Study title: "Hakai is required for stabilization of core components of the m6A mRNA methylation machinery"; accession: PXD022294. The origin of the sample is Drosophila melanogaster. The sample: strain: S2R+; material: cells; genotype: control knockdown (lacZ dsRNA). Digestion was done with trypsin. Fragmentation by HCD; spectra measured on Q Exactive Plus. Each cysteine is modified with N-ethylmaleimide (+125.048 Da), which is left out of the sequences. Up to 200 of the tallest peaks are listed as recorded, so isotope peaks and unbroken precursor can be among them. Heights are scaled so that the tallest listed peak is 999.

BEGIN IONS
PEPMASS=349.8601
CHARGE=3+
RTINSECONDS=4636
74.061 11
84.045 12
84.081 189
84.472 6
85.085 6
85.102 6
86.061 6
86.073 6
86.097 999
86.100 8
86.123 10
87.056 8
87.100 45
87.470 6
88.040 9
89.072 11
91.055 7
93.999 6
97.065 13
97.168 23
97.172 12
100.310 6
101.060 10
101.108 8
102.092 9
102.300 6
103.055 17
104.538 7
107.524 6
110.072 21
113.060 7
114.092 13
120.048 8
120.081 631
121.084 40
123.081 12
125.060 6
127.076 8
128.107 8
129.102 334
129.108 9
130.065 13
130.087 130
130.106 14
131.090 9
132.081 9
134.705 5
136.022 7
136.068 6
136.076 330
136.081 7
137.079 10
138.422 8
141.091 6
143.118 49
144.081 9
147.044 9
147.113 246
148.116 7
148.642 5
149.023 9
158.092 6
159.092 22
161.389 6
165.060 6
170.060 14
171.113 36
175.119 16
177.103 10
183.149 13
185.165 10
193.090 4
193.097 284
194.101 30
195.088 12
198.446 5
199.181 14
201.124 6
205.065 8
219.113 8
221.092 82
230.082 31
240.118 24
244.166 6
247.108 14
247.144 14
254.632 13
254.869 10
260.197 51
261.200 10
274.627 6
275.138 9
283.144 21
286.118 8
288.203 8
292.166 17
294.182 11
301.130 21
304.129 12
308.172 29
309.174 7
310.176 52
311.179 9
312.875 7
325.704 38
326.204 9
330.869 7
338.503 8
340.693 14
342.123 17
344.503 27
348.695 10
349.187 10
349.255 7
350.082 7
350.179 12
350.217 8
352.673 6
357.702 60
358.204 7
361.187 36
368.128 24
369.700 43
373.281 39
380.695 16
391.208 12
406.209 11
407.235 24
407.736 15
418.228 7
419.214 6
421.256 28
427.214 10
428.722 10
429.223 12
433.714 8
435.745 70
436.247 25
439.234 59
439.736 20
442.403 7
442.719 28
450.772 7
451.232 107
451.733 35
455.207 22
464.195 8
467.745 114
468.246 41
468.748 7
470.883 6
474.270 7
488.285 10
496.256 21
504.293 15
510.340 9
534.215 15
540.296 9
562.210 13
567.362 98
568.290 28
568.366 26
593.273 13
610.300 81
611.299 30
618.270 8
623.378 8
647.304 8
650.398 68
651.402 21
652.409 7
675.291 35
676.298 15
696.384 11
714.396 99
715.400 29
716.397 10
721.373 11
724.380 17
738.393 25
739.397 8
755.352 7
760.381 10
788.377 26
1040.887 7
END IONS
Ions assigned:
* 86.097 = L/I immonium
* 129.102 = y1-18
* 136.076 = Y immonium
* 193.097 = GY-28 internal
* 147.113 = y1
* 84.081 = K-17 immonium
* 130.087 = y1-17
* 467.745 = y8^2
* 451.232 = b8^2
* 714.396 = y6
* 567.362 = y5
* 221.092 = GY internal
* 435.745 = y8-64^2
* 650.398 = y6-64
* 357.702 = y6^2
* 439.234 = y7^2
* 260.197 = y2
* 143.118 = a2
* 468.246 = y8^2 13C
* 373.281 = y3
* 325.704 = y6-64^2
* 171.113 = b2
* 451.733 = b8^2 13C
* 675.291 = b6
* 194.101 = GY-28 internal 13C
* 715.400 = y6 13C
* 308.172 = GHL internal
* 421.256 = GHLI internal
* 788.377 = b7
* 568.366 = y5 13C
* 436.247 = y8-64^2 13C
* 407.235 = y7-64^2
* 368.128 = GYM[Oxidation] internal
* 455.207 = M[Oxidation]GHL internal
* 110.072 = H immonium
* 651.402 = y6-64 13C
* 439.736 = y7^2 13C
* 342.123 = M[Oxidation]GH internal
* 724.380 = b7-64
* 407.736 = y7-64^2 13C
* 676.298 = b6 13C
* 195.088 = GH internal
* 74.061 = y1^2
* 137.079 = Y immonium 13C
* 261.200 = y2 13C
* 760.381 = a7
* 716.397 = y6 13C2
* 326.204 = y6-64^2 13C
* 510.340 = y4
* 131.090 = y1-17 13C
* 205.065 = M[Oxidation]G internal
* 101.108 = K immonium
* 468.748 = y8^2 13C2
* 358.204 = y6^2 13C
* 148.116 = y1 13C
* 652.409 = y6-64 13C2
* 309.174 = GHL internal 13C
* 85.085 = K-17 immonium 13C
Shortlist:
* LGYM[Oxidation]GHLIK, 0.99
Modifications: oxidation on M4
Elemental formula: C48H78N12O12S
Calculated monoisotopic mass: 1046.5583 Da
Share of listed intensity explained: 65%
Bond coverage: 8 of 8
Species: Drosophila melanogaster
Neutral mass: 1046.558 Da